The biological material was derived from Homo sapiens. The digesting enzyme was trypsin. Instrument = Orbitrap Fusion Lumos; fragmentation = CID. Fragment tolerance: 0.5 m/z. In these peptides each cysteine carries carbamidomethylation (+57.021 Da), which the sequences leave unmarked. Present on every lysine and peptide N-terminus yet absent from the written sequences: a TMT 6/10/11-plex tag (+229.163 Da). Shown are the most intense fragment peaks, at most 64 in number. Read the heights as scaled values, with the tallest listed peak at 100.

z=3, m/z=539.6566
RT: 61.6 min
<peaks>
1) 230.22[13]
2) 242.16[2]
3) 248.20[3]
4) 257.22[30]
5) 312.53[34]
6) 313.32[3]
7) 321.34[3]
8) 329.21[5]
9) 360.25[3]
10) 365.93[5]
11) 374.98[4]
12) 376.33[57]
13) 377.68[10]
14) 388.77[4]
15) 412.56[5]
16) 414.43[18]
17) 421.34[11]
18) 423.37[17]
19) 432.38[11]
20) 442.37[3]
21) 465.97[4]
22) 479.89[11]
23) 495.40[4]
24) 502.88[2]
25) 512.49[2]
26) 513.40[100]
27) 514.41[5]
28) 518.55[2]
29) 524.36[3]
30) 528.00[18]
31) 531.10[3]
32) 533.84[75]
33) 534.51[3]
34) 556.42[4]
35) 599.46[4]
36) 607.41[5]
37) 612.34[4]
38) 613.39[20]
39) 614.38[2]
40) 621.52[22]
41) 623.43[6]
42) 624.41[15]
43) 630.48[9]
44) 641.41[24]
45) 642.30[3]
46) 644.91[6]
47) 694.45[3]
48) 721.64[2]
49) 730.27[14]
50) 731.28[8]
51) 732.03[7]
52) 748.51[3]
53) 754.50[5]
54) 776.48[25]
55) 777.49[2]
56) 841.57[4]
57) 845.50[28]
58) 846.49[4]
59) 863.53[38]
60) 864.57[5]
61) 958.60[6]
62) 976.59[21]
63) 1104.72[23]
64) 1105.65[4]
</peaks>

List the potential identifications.
VLNGYSLQHK (0.99)

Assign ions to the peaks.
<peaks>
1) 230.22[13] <n/a>
2) 242.16[2] <n/a>
3) 248.20[3] <n/a>
4) 257.22[30] <y2²⁺>
5) 312.53[34] <n/a>
6) 313.32[3] <n/a>
7) 321.34[3] <y3²⁺>
8) 329.21[5] <b1>
9) 360.25[3] <n/a>
10) 365.93[5] <n/a>
11) 374.98[4] <n/a>
12) 376.33[57] <y1>
13) 377.68[10] <y4²⁺>
14) 388.77[4] <b5²⁺>
15) 412.56[5] <n/a>
16) 414.43[18] <a2>
17) 421.34[11] <y5²⁺>
18) 423.37[17] <b6-H2O²⁺>
19) 432.38[11] <b6²⁺>
20) 442.37[3] <b2>
21) 465.97[4] <n/a>
22) 479.89[11] <b7-H2O²⁺>
23) 495.40[4] <y2-H2O>
24) 502.88[2] <y6²⁺>
25) 512.49[2] <n/a>
26) 513.40[100] <y2>
27) 514.41[5] <y2 isotope>
28) 518.55[2] <n/a>
29) 524.36[3] <n/a>
30) 528.00[18] <n/a>
31) 531.10[3] <n/a>
32) 533.84[75] <prec-H2O³⁺>
33) 534.51[3] <n/a>
34) 556.42[4] <b3>
35) 599.46[4] <n/a>
36) 607.41[5] <n/a>
37) 612.34[4] <n/a>
38) 613.39[20] <b4>
39) 614.38[2] <b4 isotope>
40) 621.52[22] <b9²⁺>
41) 623.43[6] <y3-H2O>
42) 624.41[15] <y3-NH3>
43) 630.48[9] <n/a>
44) 641.41[24] <y3>
45) 642.30[3] <y3 isotope>
46) 644.91[6] <y9²⁺>
47) 694.45[3] <n/a>
48) 721.64[2] <n/a>
49) 730.27[14] <n/a>
50) 731.28[8] <n/a>
51) 732.03[7] <n/a>
52) 748.51[3] <n/a>
53) 754.50[5] <y4>
54) 776.48[25] <b5>
55) 777.49[2] <b5 isotope>
56) 841.57[4] <y5>
57) 845.50[28] <b6-H2O>
58) 846.49[4] <n/a>
59) 863.53[38] <b6>
60) 864.57[5] <b6 isotope>
61) 958.60[6] <b7-H2O>
62) 976.59[21] <b7>
63) 1104.72[23] <b8>
64) 1105.65[4] <b8 isotope>
</peaks>

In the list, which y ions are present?
y1, y2, y3, y4, y5, y6 and y9.